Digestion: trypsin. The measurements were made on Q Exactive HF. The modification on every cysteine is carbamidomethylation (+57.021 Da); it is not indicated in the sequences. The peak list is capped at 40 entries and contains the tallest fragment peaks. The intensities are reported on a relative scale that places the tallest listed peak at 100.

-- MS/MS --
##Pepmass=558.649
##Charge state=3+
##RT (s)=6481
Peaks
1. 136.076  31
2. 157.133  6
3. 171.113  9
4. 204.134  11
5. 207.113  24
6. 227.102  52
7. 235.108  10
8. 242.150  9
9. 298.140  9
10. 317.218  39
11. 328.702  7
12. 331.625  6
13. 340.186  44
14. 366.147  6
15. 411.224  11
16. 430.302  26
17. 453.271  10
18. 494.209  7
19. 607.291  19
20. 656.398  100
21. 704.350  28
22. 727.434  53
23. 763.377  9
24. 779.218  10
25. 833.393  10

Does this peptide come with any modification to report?
Nope.

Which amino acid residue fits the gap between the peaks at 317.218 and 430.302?
Spacing 113.084 -> leucine or isoleucine (L/I), residue mass 113.084.

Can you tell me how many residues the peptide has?
The peptide is 17 residues long.

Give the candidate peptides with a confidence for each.
YAMLGAVGAIAPEILGK - 0.99

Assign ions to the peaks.
136.076 → Imm-Y
171.113 → LG internal
204.134 → y2
207.113 → a2
227.102 → PE internal
235.108 → b2
242.150 → LGA internal
298.140 → APE internal
317.218 → y3
328.702 → y6²⁺
340.186 → PEI internal
366.147 → b3
411.224 → IAPE internal
430.302 → y4
453.271 → PEIL internal
607.291 → b6
656.398 → y6
727.434 → y7
763.377 → b8

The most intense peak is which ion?
The peak at m/z 656.398 is the ion y6, which here means the last 6 residues (PEILGK), charge 1+.